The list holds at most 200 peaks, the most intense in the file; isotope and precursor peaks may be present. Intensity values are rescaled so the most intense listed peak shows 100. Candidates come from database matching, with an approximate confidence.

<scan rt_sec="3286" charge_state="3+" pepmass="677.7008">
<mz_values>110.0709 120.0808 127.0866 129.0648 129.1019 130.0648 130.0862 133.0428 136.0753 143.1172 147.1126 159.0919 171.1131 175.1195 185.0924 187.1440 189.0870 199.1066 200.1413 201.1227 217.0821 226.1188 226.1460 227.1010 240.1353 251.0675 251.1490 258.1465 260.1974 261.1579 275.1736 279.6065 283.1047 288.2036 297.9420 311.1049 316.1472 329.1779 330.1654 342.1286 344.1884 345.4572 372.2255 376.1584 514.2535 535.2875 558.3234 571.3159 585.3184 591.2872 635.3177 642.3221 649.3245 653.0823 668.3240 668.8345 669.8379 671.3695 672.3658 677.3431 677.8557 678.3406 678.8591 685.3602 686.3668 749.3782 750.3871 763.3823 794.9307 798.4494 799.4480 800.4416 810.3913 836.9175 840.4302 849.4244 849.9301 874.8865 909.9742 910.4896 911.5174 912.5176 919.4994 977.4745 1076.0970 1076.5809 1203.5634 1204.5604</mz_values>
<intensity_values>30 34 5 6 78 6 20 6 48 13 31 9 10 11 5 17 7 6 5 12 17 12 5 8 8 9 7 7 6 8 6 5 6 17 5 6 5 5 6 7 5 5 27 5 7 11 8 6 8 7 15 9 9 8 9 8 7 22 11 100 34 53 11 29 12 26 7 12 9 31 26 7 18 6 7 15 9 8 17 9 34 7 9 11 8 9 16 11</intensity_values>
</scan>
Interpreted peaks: y1-H2O = 129.1019 | y1-NH3 = 130.0862 | Y immonium = 136.0753 | y1 = 147.1126 | y2-NH3 = 258.1465 | y2 = 275.1736 | y3 = 372.2255 | y4 = 535.2875 | b11^2+ = 585.3184 | b6-NH3 = 668.3240 | b6 = 685.3602 | b6 isotope = 686.3668 | y6 = 749.3782 | y6 isotope = 750.3871 | b7 = 798.4494 | b7 isotope = 799.4480 | b8 = 911.5174 | b8 isotope = 912.5176 | y8 = 919.4994
Best hit: QRITADLLSNGIDVYPQK
Match confidence: 0.99
Other candidates: nothing close
PTMs: none
Calculated monoisotopic mass: 2030.0797 Da
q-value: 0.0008
Observed mass: 2030.081 Da
Order taken from the database: Q1-D6, S9-N10, D13-V14

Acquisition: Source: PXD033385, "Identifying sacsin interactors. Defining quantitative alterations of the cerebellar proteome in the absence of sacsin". The study covers Homo sapiens and Mus musculus. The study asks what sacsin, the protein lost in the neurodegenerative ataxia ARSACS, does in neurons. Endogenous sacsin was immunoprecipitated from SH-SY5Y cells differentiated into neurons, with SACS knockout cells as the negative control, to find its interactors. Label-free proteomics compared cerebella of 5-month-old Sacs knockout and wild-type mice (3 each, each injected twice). The sample: strain: C57BL/6; material: cerebellum; genotype: Sacs knockout; extract: whole tissue lysate (8 M urea); method: Orbitrap Exploris 480. Enzymatic digestion was performed using trypsin. MS/MS fragmentation: HCD.